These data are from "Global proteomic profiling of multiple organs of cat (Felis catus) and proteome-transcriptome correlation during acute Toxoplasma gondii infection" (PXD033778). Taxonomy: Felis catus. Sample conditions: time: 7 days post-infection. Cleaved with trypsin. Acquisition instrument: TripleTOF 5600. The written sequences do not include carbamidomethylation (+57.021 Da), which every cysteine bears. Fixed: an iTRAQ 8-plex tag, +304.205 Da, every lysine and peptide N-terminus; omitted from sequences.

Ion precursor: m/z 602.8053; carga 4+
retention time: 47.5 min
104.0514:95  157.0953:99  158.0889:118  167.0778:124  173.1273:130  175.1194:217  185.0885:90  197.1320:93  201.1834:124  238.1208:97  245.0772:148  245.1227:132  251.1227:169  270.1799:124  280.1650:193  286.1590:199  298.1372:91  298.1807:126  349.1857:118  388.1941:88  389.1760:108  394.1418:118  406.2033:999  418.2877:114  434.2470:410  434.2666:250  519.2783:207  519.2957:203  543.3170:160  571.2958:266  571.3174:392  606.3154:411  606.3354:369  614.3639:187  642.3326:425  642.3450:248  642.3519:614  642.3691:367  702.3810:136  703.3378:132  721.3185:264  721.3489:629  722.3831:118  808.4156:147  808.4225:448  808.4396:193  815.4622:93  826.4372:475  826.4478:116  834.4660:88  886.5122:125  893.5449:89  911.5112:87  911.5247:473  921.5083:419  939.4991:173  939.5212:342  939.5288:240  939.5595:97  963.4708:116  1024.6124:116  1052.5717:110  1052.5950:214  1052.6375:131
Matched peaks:
mz,ion
104.0514,immonium M
175.1194,y1
245.0772,int(DE)
245.1227,y2-NH3
286.1590,b2²⁺
349.1857,y3
388.1941,y4-H2O
389.1760,y4-NH3
394.1418,int(FMD)
406.2033,y4
434.2470,b1
519.2957,y5
543.3170,a2
571.3174,b2
606.3154,y6
614.3639,a3
642.3519,b3
703.3378,y7-H2O
721.3489,y7
808.4225,b5-H2O
826.4372,b5
911.5247,a6
921.5083,b6-H2O
939.5212,b6
963.4708,y9
1024.6124,a7
1052.5950,b7
Possible sequences: {"EHAPSIIFMDEIDSIGSSR": "firm"}
Modified residues: only the fixed ones; Molecular formula: C97[13C]7H166N27[15N]O35S; Calculated mass: 2407.1996 Da; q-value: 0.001; Source protein: Proteasome 26S subunit, ATPase 5 (PSMC5, A0ABI7XDB5); Location: 300-318; Protein's organism: Felis catus; Residues the ladder does not order: P4-S5, F8-D10, E11-I12